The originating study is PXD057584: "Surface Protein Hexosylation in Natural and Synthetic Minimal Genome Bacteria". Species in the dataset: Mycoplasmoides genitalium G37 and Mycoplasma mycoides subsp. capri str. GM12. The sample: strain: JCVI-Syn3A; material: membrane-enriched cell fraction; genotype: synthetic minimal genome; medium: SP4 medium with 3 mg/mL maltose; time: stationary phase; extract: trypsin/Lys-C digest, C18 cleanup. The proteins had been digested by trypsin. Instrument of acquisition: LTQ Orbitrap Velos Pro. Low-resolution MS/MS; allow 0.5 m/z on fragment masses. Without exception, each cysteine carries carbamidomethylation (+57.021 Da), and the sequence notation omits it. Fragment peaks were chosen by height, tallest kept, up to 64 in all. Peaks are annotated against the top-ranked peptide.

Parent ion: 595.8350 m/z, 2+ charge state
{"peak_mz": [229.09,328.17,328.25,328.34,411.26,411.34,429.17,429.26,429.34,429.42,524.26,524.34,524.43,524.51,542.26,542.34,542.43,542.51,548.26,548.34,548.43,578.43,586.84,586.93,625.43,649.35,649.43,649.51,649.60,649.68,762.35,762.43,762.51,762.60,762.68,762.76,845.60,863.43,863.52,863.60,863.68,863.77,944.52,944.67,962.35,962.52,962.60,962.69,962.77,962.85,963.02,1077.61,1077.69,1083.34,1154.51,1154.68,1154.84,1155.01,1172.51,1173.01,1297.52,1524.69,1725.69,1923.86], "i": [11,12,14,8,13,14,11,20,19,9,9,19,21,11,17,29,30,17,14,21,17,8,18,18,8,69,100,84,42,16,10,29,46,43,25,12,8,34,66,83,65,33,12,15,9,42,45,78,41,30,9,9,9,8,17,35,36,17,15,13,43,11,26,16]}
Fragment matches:
b2: 229.09
b3: 328.25
b4-H2O: 411.34
b4: 429.26
b5-H2O: 524.43
b5: 542.43
y5: 548.34
p-H2O^2+: 586.93
b6-H2O: 625.43
y6: 649.43
y7: 762.51
y8-H2O: 845.60
y8: 863.60
y9-H2O: 944.67
y9: 962.69
y10: 1077.69
Match: IDVTLTNSSLK
Match probability: 0.99
Formula: C51H91N13O19
Theoretical neutral mass: 1189.6554 Da
Intensity explained: 29%
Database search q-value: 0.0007
Order not shown by the fragments: N7-K11